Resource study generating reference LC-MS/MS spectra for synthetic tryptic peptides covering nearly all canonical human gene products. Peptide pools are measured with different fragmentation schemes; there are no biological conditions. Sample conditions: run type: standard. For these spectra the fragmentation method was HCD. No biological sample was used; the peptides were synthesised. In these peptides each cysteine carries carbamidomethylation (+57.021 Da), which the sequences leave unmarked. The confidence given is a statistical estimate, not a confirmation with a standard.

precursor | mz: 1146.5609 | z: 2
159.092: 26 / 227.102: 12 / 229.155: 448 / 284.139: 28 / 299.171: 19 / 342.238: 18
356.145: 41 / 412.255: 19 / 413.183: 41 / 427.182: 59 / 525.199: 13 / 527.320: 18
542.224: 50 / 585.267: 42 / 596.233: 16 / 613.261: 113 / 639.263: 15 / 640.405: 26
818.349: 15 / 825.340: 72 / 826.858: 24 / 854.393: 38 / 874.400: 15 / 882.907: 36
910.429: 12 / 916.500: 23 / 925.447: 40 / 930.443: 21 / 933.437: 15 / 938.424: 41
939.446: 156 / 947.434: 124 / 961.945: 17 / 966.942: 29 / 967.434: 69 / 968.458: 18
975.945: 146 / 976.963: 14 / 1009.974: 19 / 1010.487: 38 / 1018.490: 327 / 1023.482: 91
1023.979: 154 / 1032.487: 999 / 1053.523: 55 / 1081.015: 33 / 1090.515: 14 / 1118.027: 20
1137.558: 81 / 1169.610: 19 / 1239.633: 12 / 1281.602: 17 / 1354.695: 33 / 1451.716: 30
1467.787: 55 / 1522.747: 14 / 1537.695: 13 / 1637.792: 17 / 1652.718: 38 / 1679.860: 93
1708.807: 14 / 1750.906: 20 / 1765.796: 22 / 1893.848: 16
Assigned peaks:
- imm W, 159.092
- int. PE, 227.102
- y2, 229.155
- b2, 284.139
- int. LGQ, 299.171
- y3, 342.238
- int. PEE, 356.145
- int. LQGL, 412.255
- b3, 413.183
- int. PEEA, 427.182
- y5, 527.320
- b4, 542.224
- a5, 585.267
- b5, 613.261
- int. PEEAPD, 639.263
- y6, 640.405
- b14-NH3²⁺, 818.349
- b7, 825.340
- b14²⁺, 826.858
- b15-H2O²⁺, 874.400
- a8, 910.429
- b8, 938.424
- b16²⁺, 947.434
- b17-H2O²⁺, 966.942
- b17-NH3²⁺, 967.434
- b17²⁺, 975.945
- b18-H2O²⁺, 1023.482
- b18-NH3²⁺, 1023.979
- b18²⁺, 1032.487
- y19²⁺, 1053.523
- b19²⁺, 1081.015
- prec-H2O²⁺, 1137.558
- y10, 1169.610
- y12, 1354.695
- y13, 1467.787
- b13, 1537.695
- b14, 1652.718
- y15, 1679.860
- y16, 1750.906
- b15, 1765.796
- b16, 1893.848
Likeliest peptide: WPEEAPDLGQREEDLQGLPL (prob. 0.99)
Modified residues: none
Theoretical neutral mass: 2291.1070 Da
Order taken from the database: P6-D7, G9-Q10, R11-E13